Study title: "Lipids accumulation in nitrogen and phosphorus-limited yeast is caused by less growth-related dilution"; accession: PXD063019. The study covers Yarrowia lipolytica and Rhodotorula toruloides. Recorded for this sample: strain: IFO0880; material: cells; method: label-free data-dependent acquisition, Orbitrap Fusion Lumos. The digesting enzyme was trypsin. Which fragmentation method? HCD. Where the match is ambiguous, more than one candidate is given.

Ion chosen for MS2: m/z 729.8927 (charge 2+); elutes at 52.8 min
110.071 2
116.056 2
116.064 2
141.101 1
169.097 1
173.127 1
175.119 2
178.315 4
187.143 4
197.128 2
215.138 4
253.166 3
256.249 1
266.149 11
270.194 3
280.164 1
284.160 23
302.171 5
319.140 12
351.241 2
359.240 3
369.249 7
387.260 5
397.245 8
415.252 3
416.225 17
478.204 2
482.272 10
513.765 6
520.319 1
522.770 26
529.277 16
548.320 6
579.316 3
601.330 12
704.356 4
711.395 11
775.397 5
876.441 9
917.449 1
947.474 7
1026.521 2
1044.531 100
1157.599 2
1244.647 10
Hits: {"LTSLPATATEDAIR": "very strong"}
Elemental formula: C62H107N17O23 | Intensity explained: 65% | Bonds covered: 9 of 13 | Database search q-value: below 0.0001 | Peptide ends: one end was not made by the enzyme | Order taken from the database: L1-T2, T9-D11, A12-I13
Fragment ions: y10 at 1044.531, y10^2 at 522.770, b3-H2O at 284.160, y12 at 1244.647, y8 at 876.441, b4-H2O at 397.245, y9 at 947.474, y10-H2O^2 at 513.765, a4 at 387.260, b3 at 302.171, y7 at 775.397, y6 at 704.356, b2 at 215.138, a2 at 187.143, y11^2 at 579.316, b4 at 415.252, y3 at 359.240, y2-H2O at 270.194, b2-H2O at 197.128, y1 at 175.119, y10-H2O at 1026.521, internal PA at 169.097, internal PA-CO at 141.101